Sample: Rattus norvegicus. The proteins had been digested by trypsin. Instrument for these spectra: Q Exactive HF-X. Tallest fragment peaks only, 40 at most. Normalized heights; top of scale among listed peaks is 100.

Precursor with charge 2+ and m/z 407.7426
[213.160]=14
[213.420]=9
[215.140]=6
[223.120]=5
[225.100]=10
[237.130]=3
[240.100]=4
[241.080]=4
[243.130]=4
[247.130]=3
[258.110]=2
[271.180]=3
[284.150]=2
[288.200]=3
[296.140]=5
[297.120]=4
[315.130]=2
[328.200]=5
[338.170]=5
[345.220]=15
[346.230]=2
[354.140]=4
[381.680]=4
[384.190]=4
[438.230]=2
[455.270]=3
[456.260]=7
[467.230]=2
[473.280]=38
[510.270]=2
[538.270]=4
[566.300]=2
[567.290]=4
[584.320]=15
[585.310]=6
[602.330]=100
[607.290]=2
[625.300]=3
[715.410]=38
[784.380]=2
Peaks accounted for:
y2	288.20
y3	345.22
y4	473.28
y5	602.33
y6	715.41
b2	213.16
y2-NH3	271.18
y3-NH3	328.20
y4-H2O	455.27
y4-NH3	456.26
y5-H2O	584.32
y5-NH3	585.31
int(EQ)	258.11
int(EQG-H2O)	297.12
int(EQG)	315.13
Peptide candidates:
#1 VLEQGLR, 99%
Theoretical neutral mass: 813.4709 Da
Precursor mass error: -0.3 ppm
Explained intensity: 73%
Backbone bonds with an ion: 5 of 6
Stretches of unproven order: L6-R7